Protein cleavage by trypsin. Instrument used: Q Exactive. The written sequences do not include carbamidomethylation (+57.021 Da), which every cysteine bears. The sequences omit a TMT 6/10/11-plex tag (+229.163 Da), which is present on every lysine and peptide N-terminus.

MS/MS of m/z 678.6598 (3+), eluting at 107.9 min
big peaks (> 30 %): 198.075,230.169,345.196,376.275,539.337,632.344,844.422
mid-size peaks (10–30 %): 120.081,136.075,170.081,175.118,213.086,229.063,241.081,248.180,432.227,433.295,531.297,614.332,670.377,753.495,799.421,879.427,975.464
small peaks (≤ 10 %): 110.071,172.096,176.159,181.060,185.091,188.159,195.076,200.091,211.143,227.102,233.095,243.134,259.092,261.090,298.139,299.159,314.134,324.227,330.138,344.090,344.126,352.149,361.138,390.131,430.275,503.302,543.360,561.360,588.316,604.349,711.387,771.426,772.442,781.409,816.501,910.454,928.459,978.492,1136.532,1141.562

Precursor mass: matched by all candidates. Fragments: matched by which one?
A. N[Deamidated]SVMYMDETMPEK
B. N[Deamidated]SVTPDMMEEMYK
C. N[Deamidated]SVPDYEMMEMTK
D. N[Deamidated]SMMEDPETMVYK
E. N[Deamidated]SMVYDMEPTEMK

B, which is N[Deamidated]SVTPDMMEEMYK. b and y ions matched to peaks: 4 for A, 11 for B, 4 for C, 4 for D and 3 for E.

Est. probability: 99%
Assigned peaks: 136.075 [imm. Y], 185.091 [int(PD-CO)], 213.086 [int(PD)], 230.169 [intact tag], 233.095 [int(ME-CO)], 241.081 [int(EE-H2O)], 259.092 [int(EE)], 261.090 [int(ME)], 314.134 [int(TPD)], 344.126 [int(PDM)], 345.196 [b1], 376.275 [y1], 390.131 [int(MEE)], 432.227 [b2], 503.302 [a3], 531.297 [b3], 539.337 [y2], 604.349 [a4], 614.332 [b4-H2O], 632.344 [b4], 670.377 [y3], 711.387 [b5-H2O], 781.409 [y4-H2O], 799.421 [y4], 844.422 [b6], 910.454 [y5-H2O], 928.459 [y5], 975.464 [b7]